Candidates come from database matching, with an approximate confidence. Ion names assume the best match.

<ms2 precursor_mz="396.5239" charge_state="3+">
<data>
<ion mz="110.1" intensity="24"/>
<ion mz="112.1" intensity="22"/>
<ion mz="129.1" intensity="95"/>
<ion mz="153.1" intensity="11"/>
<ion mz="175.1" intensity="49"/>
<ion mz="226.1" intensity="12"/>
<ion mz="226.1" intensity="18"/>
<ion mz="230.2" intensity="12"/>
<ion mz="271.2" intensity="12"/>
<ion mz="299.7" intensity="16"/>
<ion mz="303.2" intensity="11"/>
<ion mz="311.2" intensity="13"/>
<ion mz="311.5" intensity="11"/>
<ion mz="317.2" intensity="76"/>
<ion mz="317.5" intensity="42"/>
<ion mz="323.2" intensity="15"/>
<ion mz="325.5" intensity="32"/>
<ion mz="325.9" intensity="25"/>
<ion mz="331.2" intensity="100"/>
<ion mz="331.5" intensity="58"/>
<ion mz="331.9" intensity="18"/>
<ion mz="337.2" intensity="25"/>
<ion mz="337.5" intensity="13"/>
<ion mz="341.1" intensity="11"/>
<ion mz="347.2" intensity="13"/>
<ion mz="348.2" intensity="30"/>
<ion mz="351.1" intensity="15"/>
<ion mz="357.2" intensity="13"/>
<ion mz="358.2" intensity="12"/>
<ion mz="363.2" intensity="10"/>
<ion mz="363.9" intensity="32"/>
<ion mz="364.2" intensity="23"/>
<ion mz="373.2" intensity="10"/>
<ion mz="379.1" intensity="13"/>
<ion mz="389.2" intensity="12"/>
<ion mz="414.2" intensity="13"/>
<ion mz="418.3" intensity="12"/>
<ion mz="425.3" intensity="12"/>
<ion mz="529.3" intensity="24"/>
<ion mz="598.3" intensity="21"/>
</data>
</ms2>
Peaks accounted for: 175.1 y1, 331.2 y2, 414.2 y3-H3PO4, 363.9 precursor-H3PO4+++
Proposed peptide: VPS[+79.9663]RRT[+79.9663]RR
Certainty: fairly high, 95%
PTMs: phosphorylation on S3 and phosphorylation on T6
Calculated monoisotopic mass: 1186.5486 Da
Precursor mass error: +1.1 ppm
Matched intensity: 20%
Cleavages seen: 2 of 7

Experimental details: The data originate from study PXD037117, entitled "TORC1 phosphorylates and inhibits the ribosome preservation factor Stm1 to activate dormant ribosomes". The study covers Saccharomyces cerevisiae and Homo sapiens. Sample details: extract: phosphopeptides (Fe(III)-IMAC enrichment). Run on Orbitrap Fusion Lumos. MS2 resolution: low (0.5 m/z tolerance).